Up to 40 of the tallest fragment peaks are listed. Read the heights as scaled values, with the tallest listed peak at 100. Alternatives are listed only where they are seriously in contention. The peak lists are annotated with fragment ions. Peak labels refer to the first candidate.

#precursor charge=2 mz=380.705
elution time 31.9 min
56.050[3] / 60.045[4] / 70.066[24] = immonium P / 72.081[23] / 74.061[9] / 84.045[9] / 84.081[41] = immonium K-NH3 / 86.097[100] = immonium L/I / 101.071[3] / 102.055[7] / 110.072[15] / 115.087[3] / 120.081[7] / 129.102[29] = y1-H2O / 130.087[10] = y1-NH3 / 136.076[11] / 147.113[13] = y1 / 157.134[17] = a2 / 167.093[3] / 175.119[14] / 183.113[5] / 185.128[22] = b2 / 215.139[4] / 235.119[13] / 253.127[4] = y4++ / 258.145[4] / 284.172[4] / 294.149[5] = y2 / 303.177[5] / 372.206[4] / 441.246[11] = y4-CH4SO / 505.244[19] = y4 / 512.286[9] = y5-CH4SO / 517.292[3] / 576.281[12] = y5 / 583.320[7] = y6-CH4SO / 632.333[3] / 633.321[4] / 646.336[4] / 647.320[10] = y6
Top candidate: IAAPNM[+15.9949]K 99%
Mods: oxidation on M6; Explained intensity: 67%; Backbone bonds with an ion: 5 of 6; From protein: Structural maintenance of chromosomes protein 1A (SMC1A, Q14683); Position in protein: 1020-1026; Taxon: Homo sapiens; Order not shown by the fragments: P4-N5

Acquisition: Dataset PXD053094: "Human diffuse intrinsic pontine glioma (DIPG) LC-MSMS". Organism of origin: Homo sapiens. Experimental condition: material: anti-Flag immunoprecipitate from whole-cell lysate; extract: Flag affinity pull-down, SDS-PAGE gel bands. The peptides come from proteins digested with trypsin. Acquisition: HCD on Q Exactive HF.